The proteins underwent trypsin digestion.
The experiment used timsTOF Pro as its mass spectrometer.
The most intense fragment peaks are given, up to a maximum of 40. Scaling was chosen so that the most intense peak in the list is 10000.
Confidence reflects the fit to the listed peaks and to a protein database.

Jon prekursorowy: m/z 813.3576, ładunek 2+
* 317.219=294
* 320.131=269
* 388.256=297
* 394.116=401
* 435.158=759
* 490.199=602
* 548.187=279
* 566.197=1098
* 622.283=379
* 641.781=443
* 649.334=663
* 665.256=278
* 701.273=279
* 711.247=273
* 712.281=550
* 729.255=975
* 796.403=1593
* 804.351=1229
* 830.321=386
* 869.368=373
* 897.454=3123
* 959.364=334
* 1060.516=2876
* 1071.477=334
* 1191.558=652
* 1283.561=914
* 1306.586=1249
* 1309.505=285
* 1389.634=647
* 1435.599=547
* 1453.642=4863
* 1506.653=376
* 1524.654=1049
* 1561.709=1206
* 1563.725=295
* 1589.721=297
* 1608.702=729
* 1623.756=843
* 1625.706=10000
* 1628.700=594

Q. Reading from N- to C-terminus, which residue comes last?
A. Residue: lysine (K).

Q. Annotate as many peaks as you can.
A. y3+ (317.22); b3+ (320.13); y4+ (388.26); b4+ (435.16); b5-H2O+ (548.19); b5+ (566.20); y6+ (649.33); b6-H2O+ (711.25); b6+ (729.26); y7+ (796.40); p-H2O++ (804.35); b7+ (830.32); y8+ (897.45); b8-H2O+ (959.36); y9+ (1060.52); y10+ (1191.56); y11+ (1306.59); b11+ (1309.51); y12-H2O+ (1435.60); y12+ (1453.64); y13-H2O+ (1506.65); y13+ (1524.65); p+ (1625.71)

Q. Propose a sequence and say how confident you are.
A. TAM(ox)DMYTFC(cam)TALGK - almost certain

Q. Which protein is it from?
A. X8 domain-containing protein (L917_10131, W2L1R6), residues 172 to 185 (other genes whose proteins hold it: 9).

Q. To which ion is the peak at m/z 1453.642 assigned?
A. The m/z 1453.642 peak is y12+, meaning the last 12 residues (MDMYTFCTALGK), charge 1+.

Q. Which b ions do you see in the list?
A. b3, b4, b5, b6, b7 and b11.

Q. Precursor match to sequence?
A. A theoretical m/z of 813.3540 puts the error at +4.4 ppm.